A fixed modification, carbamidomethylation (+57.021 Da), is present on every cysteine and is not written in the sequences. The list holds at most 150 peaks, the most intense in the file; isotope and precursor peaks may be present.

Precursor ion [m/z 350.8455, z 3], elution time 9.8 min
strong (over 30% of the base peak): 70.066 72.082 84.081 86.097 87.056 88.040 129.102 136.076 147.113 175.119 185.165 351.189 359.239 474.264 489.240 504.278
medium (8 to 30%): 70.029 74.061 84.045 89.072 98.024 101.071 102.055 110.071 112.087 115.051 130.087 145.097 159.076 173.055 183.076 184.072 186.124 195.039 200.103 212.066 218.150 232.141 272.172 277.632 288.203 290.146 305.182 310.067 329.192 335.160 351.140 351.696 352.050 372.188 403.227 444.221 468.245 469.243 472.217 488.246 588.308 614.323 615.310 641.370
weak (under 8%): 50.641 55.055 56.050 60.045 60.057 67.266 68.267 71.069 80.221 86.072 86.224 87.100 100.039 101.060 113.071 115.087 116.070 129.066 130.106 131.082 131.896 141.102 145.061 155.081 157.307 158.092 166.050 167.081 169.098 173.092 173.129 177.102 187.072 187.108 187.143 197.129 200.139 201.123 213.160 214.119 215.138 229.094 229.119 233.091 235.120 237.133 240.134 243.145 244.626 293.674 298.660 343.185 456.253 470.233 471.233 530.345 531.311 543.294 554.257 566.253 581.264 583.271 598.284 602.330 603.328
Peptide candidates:
1. GGKEPNYSAK (0.99)
PTMs: none | Formula: C45H71N13O16 | Monoisotopic mass: 1049.5142 Da | Intensity explained: 31% | Cleavages seen: 8 of 9 | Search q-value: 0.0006 | Neutral mass: 1049.515 Da
Interpreted peaks:
* 60.045 = imm S
* 70.066 = imm P
* 71.069 = imm P 13C
* 74.061 = y1(2+)
* 84.045 = imm E-H2O
* 84.081 = imm K-NH3
* 87.056 = a2
* 102.055 = imm E
* 113.071 = b3-H2O(2+)
* 115.051 = b2
* 129.102 = y1-H2O
* 130.087 = y1-NH3
* 130.106 = y1-H2O 13C
* 136.076 = imm Y
* 147.113 = y1
* 200.139 = y2-H2O
* 201.123 = y2-NH3
* 218.150 = y2
* 243.145 = b3
* 305.182 = y3
* 372.188 = b4
* 468.245 = y4
* 469.243 = b5
* 488.246 = y9-H2O(2+)
* 566.253 = b6-NH3

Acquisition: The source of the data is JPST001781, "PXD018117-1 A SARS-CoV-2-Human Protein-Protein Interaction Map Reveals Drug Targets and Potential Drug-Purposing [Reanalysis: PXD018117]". Cleaved with trypsin. Note that the instrument was Q Exactive Plus.